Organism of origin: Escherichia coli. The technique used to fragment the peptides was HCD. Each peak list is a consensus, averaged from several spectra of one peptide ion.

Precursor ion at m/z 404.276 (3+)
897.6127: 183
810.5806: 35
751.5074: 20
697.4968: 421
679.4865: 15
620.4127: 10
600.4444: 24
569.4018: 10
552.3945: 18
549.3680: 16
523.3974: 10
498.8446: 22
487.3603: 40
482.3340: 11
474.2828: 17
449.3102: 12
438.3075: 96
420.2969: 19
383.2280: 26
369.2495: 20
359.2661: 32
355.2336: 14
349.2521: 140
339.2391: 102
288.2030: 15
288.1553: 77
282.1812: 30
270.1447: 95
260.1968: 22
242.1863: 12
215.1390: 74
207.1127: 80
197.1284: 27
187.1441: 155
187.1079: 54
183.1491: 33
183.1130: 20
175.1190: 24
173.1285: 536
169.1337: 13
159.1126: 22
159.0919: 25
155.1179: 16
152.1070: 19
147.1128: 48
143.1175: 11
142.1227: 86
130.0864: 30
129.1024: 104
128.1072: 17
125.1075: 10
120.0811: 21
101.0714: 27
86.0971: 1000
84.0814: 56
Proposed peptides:
* ITVSIPLKVLK, confident
Modified residues: none
Molecular formula: C58H107N13O14
Calculated mass: 1209.8060 Da
Matched intensity: 72%
Bond coverage: 10 of 10
Residues the ladder does not order: none
Fragment assignments: y1 = 147.1128, y2 = 260.1968, y3 = 359.2661, y4 = 487.3603, y5 = 600.4444, y6 = 697.4968, y6(2+) = 349.2521, y7 = 810.5806, y8 = 897.6127, y8(2+) = 449.3102, y9(2+) = 498.8446, y10(2+) = 549.3680, b2 = 215.1390, y1-H2O = 129.1024, y1-NH3 = 130.0864, y2-H2O = 242.1863, b2-H2O = 197.1284, b4-H2O = 383.2280, a2 = 187.1441, int. VS-CO = 159.1126, int. VS = 187.1079, int. TVS-H2O = 270.1447, int. TVS = 288.1553, int. PLK = 339.2391, int. PLKV = 438.3075, immonium K-NH3 = 84.0814, immonium L/I = 86.0971